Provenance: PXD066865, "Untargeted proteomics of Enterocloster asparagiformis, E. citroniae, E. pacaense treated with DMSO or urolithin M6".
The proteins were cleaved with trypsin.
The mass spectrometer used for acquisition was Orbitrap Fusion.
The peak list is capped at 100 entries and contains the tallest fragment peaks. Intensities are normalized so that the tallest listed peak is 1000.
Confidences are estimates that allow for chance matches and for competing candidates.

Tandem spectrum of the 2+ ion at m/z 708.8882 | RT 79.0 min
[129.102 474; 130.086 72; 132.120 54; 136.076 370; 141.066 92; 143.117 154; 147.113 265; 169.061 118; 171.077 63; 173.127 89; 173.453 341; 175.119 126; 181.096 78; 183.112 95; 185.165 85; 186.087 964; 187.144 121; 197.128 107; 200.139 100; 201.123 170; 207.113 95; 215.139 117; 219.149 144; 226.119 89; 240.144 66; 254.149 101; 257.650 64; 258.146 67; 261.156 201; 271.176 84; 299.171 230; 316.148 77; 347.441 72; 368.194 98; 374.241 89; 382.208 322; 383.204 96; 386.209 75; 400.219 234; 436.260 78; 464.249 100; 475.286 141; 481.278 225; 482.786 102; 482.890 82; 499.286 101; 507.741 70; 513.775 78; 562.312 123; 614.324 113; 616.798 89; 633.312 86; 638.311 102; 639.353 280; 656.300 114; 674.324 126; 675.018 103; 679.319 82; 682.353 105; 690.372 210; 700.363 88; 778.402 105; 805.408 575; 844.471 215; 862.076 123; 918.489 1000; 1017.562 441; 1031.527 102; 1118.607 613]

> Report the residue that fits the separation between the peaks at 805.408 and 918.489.
It works out to 113.081, which fits leucine or isoleucine (L/I) (residue mass 113.084).

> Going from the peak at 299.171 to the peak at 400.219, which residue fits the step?
Gap 101.048: threonine (T), residue mass 101.048.

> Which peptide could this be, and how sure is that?
ANITVLDQSTINK
Match confidence: very high, 99%

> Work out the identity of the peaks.
y(1)-H2O 129.102; y(1)-NH3 130.086; y(1) 147.113; b(2)-NH3 169.061; internal-TV-CO 173.127; internal-TV-H2O 183.112; b(2) 186.087; internal-IT-CO 187.144; internal-IT-H2O 197.128; internal-TV 201.123; internal-IT 215.139; y(2) 261.156; a(3) 271.176; b(3) 299.171; y(3) 374.241; b(4)-H2O 382.208; b(4) 400.219; y(4) 475.286; b(5)-H2O 481.278; b(5) 499.286; y(5) 562.312; y(6) 690.372; y(7) 805.408; y(8) 918.489; y(9) 1017.562; y(10) 1118.607

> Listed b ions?
b2, b3, b4 and b5.

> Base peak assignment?
At m/z 918.489 the ion is y(8), which denotes the last 8 residues (LDQSTINK), charge 1+.

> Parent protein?
DNA mismatch repair protein MutL (mutL, A0AA41KA90, Enterocloster citroniae), residues 2 to 14.